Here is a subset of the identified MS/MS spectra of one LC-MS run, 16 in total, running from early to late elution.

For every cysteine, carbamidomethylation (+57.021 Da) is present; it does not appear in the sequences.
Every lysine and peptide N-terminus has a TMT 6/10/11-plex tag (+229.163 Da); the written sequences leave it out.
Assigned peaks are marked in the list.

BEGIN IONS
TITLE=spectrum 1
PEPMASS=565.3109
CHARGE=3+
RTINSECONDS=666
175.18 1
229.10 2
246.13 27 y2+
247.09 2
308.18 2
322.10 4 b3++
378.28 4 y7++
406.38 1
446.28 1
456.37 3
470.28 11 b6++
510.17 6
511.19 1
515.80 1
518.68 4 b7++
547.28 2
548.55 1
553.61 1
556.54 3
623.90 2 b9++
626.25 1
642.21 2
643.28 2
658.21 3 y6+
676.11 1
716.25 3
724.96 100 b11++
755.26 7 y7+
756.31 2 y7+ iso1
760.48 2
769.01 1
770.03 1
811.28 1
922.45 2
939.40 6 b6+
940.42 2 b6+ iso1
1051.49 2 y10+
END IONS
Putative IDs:
1. RQEPAQPPISDAR [0.99]
PTMs: only the fixed ones
Mass error: -0.1 ppm
Measured neutral mass: 1692.911 Da

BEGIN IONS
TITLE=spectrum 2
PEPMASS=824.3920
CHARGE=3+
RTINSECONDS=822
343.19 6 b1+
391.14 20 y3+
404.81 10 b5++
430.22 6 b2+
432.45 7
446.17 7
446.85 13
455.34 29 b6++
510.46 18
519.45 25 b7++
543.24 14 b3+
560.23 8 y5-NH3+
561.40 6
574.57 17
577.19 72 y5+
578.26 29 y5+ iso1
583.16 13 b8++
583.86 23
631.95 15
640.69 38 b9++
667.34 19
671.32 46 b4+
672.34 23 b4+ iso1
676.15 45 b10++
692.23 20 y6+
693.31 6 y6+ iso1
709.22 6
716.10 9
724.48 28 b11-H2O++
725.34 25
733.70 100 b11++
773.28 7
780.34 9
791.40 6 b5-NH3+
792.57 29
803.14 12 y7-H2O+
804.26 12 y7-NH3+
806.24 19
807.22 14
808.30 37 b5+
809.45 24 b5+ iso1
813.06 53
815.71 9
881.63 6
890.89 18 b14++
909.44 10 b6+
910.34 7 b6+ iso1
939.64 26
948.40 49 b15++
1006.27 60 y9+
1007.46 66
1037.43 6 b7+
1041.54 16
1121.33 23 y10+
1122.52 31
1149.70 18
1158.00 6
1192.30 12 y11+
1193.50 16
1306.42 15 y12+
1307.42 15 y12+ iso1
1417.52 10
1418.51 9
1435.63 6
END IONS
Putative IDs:
1. LSLQHTQQNADGQEDGESER [0.99]
PTMs: only the fixed ones
Mass error: +0.7 ppm
Measured neutral mass: 2470.154 Da

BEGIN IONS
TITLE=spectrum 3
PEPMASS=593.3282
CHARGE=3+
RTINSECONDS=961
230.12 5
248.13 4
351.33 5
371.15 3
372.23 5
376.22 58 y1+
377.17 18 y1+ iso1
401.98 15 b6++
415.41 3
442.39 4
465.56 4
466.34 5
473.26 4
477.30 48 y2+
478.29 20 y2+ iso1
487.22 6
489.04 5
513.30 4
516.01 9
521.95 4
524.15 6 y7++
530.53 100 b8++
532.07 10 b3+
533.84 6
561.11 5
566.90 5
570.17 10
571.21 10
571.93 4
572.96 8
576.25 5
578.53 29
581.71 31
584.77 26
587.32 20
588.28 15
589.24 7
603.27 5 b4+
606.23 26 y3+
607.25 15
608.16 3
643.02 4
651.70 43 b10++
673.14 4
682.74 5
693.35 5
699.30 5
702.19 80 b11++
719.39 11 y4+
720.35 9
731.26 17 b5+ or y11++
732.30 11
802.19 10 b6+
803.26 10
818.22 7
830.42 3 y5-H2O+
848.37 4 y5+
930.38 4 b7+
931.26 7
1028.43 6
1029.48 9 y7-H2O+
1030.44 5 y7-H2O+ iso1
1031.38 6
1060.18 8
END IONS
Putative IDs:
1. SSQAQAQELETK [0.99]
PTMs: only the fixed ones
Mass error: +0.2 ppm
Measured neutral mass: 1776.963 Da

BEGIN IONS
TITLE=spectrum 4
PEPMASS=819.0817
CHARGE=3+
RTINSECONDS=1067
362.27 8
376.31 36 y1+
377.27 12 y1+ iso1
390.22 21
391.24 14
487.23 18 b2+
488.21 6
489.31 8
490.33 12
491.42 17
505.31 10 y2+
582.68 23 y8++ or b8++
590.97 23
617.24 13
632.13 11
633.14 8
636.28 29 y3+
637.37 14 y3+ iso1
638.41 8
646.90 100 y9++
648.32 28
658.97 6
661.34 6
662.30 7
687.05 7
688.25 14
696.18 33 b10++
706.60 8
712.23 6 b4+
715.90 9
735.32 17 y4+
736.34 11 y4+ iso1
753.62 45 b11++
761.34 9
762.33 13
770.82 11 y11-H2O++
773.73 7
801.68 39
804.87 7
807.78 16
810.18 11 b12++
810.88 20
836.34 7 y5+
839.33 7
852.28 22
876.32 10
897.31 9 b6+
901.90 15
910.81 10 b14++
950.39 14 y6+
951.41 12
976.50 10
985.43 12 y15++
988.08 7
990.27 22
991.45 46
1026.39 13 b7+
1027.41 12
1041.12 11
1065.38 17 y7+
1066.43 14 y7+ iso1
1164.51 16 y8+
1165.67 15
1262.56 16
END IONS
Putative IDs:
1. QEPQGQEHQVDNTVMEK [0.99]
PTMs: only the fixed ones
Mass error: +0.7 ppm
Measured neutral mass: 2454.223 Da

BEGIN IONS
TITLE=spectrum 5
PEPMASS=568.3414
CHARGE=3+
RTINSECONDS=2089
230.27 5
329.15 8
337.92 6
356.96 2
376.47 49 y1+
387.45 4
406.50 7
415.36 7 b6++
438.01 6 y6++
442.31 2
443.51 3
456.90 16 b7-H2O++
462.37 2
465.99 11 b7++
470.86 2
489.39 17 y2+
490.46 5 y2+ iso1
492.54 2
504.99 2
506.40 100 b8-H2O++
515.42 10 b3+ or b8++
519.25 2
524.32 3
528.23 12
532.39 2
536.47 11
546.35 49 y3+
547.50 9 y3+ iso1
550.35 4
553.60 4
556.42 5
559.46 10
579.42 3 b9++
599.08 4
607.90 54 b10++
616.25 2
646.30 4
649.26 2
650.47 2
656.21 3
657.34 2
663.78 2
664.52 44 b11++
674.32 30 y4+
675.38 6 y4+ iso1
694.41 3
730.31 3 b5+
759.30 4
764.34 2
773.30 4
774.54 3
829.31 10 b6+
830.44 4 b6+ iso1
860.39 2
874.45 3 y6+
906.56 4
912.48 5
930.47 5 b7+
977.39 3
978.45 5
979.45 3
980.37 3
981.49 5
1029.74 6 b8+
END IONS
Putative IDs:
1. SPTNTVTVQGLK [0.99]
PTMs: only the fixed ones
Mass error: -0.4 ppm
Measured neutral mass: 1702.002 Da

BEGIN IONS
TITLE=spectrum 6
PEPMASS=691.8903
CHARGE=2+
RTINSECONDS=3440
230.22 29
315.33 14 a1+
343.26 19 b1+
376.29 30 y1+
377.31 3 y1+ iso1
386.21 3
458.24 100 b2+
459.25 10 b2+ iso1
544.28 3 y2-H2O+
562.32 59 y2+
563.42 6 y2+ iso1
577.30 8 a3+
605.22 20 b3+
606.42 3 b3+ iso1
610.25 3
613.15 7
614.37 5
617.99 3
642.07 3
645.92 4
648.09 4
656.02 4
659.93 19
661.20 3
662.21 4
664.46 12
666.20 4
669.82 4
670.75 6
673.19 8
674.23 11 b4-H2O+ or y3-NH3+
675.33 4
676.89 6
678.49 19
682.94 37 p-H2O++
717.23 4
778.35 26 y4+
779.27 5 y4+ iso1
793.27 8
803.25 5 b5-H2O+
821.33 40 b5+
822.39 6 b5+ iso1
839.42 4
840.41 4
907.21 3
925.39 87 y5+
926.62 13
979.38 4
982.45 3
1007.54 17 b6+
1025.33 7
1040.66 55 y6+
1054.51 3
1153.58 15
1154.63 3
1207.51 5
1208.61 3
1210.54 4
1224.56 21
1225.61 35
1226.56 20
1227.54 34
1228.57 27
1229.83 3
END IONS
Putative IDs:
1. IDFSEWK [0.95]
PTMs: only the fixed ones
Mass error: +0.9 ppm
Measured neutral mass: 1381.766 Da

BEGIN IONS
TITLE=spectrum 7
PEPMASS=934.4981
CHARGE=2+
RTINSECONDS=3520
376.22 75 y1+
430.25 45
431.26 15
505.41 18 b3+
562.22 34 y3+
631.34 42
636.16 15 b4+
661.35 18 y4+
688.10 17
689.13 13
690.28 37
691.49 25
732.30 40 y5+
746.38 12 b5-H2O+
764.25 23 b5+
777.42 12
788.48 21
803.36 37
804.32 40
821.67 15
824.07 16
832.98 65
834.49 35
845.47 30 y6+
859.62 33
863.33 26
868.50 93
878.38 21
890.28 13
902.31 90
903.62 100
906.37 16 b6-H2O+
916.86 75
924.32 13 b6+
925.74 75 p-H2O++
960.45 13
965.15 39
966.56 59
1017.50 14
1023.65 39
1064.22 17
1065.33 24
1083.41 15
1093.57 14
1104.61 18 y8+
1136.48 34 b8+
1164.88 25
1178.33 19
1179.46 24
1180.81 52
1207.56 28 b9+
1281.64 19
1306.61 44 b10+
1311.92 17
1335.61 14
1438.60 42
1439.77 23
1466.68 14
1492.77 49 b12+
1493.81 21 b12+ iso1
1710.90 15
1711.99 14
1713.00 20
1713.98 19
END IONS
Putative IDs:
1. SGMMQCVIAVADK [0.99]
PTMs: only the fixed ones
Mass error: +2.4 ppm
Measured neutral mass: 1866.982 Da

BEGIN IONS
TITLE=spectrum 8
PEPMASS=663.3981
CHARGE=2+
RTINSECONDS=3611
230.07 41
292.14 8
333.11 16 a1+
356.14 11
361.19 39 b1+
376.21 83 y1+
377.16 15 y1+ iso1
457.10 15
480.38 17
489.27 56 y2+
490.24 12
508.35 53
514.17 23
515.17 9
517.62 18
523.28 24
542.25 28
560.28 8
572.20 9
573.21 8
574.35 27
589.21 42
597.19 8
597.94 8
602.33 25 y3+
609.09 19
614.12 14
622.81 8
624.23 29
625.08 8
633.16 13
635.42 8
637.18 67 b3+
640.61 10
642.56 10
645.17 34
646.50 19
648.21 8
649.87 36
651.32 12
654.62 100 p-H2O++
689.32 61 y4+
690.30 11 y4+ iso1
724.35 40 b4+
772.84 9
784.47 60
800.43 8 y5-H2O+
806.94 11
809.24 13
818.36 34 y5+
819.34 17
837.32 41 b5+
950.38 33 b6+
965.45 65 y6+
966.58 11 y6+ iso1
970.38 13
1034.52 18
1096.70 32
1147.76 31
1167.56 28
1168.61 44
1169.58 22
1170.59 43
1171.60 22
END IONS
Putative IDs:
1. MFESILK [0.99]
PTMs: only the fixed ones
Mass error: -1.0 ppm
Measured neutral mass: 1324.782 Da

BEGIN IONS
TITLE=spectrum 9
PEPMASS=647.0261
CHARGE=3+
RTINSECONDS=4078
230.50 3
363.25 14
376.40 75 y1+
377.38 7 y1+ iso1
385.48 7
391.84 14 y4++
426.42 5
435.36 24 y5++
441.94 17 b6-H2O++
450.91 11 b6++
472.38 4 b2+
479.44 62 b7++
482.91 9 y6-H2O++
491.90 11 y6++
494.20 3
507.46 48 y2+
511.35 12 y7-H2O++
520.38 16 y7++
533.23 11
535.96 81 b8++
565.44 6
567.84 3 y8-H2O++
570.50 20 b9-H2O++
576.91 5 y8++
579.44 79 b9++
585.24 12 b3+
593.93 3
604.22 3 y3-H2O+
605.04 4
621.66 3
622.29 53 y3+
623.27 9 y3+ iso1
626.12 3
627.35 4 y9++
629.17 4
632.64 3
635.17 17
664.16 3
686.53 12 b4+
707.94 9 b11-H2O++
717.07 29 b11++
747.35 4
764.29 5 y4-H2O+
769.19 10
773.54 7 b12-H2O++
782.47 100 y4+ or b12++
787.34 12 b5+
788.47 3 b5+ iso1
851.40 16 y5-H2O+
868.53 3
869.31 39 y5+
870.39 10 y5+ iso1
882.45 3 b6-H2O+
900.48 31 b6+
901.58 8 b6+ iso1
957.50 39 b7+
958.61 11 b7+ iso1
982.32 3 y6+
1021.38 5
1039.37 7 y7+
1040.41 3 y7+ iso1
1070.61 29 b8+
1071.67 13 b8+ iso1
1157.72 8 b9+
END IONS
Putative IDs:
1. EILTTLGLSCDMK [0.99]
PTMs: only the fixed ones
Mass error: -0.4 ppm
Measured neutral mass: 1938.056 Da

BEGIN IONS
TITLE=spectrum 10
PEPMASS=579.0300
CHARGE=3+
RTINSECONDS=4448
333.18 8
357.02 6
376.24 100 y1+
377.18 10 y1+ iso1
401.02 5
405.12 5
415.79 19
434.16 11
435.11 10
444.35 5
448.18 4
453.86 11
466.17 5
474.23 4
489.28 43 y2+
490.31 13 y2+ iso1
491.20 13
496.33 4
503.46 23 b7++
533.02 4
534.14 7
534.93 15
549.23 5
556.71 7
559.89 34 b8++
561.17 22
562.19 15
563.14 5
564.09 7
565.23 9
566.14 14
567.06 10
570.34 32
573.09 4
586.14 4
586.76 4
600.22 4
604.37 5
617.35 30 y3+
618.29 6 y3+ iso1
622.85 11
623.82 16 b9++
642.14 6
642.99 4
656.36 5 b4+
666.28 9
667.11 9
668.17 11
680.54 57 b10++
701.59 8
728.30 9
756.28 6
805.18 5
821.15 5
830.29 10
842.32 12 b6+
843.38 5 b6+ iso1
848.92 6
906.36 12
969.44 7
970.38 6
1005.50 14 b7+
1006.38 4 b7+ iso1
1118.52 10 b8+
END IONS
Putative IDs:
1. TVLIGEYLQIK [0.99]
PTMs: only the fixed ones
Mass error: -0.9 ppm
Measured neutral mass: 1734.068 Da

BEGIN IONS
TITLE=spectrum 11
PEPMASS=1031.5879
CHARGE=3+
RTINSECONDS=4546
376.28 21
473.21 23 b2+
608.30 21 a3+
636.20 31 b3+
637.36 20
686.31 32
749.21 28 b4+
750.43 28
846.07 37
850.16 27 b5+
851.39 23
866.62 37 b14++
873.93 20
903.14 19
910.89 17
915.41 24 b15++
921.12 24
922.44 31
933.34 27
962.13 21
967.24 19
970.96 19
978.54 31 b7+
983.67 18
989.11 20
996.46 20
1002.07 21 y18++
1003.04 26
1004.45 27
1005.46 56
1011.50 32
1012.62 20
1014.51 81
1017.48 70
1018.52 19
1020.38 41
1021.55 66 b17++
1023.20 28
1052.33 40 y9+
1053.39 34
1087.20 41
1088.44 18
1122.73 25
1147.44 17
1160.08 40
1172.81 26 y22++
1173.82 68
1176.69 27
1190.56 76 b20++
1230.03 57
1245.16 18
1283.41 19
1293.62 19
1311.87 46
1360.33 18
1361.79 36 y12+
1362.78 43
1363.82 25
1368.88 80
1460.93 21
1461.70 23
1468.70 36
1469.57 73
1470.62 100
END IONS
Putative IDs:
1. ENYLTAGLTVGQVRPLVPLQPVTQNR [0.90]
PTMs: only the fixed ones
Mass error: +2.4 ppm
Measured neutral mass: 3091.742 Da

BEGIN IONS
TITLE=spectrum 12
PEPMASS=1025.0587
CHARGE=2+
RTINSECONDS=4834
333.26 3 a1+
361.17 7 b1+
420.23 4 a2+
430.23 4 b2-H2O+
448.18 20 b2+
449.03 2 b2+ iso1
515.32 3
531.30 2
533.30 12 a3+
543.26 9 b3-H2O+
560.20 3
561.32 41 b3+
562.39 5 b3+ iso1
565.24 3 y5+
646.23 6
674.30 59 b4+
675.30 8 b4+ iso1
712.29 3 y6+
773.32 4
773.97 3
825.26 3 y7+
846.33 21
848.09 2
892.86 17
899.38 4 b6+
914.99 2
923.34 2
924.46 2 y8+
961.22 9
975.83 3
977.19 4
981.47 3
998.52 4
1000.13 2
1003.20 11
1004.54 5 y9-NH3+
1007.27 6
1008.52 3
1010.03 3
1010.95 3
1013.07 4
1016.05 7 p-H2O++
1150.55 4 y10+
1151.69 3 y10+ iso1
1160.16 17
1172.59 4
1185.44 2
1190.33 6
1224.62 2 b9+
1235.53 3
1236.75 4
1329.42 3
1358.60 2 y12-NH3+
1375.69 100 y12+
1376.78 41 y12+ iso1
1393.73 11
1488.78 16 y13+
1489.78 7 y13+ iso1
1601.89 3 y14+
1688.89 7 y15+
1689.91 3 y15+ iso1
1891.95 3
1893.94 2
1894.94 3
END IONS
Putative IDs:
1. MSIIPQEPVLFTGTMR [0.99]
PTMs: only the fixed ones
Mass error: +1.3 ppm
Measured neutral mass: 2048.103 Da

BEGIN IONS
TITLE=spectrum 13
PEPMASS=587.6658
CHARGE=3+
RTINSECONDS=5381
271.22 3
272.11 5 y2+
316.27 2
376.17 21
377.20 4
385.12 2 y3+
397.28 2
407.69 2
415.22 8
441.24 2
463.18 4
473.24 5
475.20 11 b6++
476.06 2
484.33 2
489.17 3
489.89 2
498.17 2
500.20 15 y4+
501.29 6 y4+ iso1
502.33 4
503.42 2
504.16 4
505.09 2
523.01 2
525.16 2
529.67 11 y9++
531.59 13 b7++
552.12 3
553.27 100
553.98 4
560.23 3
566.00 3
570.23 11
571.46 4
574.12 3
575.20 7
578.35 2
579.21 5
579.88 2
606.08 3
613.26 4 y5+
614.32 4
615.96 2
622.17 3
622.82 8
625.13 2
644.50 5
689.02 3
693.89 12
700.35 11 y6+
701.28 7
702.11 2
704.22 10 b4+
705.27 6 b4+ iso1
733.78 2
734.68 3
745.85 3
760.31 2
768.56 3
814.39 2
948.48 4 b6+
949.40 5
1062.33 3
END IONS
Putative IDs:
1. MTIEPFISLDLPR [0.90]
PTMs: only the fixed ones
Mass error: +0.6 ppm
Measured neutral mass: 1759.976 Da

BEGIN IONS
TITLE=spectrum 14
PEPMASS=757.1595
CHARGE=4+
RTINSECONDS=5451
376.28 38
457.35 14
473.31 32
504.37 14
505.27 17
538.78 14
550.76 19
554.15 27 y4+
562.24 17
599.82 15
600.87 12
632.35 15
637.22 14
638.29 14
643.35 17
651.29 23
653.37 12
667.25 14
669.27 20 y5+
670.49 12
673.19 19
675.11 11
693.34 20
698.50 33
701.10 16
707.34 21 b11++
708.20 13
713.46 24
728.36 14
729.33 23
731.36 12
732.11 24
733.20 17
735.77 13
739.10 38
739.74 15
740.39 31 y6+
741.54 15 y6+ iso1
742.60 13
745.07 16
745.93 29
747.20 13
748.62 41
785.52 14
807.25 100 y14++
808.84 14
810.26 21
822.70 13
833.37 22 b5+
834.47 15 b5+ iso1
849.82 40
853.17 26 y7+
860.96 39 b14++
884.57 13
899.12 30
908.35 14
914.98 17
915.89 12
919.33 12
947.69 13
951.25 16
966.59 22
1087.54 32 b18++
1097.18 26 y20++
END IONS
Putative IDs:
1. LNFQTPGMASHPPIPILELADHIER [0.99]
PTMs: only the fixed ones
Mass error: +1.0 ppm
Measured neutral mass: 3024.609 Da

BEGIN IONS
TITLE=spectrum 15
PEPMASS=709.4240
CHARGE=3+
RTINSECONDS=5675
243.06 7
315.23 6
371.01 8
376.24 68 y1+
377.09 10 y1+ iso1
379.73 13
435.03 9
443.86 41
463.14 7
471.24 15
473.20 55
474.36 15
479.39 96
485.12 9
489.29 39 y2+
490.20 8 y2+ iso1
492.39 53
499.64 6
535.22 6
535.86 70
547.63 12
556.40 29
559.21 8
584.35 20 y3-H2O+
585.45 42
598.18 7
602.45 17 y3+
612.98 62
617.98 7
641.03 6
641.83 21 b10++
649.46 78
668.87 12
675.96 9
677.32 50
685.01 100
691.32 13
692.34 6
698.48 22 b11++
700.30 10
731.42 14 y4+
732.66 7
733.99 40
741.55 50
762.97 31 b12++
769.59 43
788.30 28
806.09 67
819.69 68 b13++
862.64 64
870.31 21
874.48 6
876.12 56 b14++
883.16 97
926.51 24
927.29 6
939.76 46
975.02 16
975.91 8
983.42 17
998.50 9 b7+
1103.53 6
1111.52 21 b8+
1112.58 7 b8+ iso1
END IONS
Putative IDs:
1. QNVDQALLNGLELLK [0.90]
PTMs: only the fixed ones
Mass error: -0.5 ppm
Measured neutral mass: 2125.250 Da

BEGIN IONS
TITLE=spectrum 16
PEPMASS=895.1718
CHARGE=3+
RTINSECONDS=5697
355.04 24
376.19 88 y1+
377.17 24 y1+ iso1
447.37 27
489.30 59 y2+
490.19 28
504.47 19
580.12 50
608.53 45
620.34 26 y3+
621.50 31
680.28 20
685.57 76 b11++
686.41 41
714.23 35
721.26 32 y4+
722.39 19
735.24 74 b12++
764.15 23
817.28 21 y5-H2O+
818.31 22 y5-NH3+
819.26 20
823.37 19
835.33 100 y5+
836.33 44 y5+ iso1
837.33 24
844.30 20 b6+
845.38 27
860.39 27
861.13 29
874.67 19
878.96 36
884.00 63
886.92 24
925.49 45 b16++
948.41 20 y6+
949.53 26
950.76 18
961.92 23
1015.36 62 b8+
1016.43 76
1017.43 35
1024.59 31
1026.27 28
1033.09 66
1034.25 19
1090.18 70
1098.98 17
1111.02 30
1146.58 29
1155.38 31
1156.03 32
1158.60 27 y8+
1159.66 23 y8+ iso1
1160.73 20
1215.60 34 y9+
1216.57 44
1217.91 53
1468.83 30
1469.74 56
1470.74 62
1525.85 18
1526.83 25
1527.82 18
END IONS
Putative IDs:
1. MLGEALGNPQEVGPLLNTMIK [0.99]
PTMs: only the fixed ones
Mass error: +3.0 ppm
Measured neutral mass: 2682.494 Da

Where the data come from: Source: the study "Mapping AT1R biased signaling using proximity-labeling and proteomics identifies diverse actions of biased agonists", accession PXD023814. Sample organism: Homo sapiens. Recorded for this sample: material: cells (streptavidin-enriched proximity-labeled proteins); genotype: doxycycline-inducible AT1R-APEX overexpression; extract: biotin-streptavidin enrichment; method: TMT multiplexed labeling, Orbitrap. The protein sample was treated with trypsin for digestion. The method of fragmentation was CID. Fragment masses are of low resolution, good to about 0.5 m/z.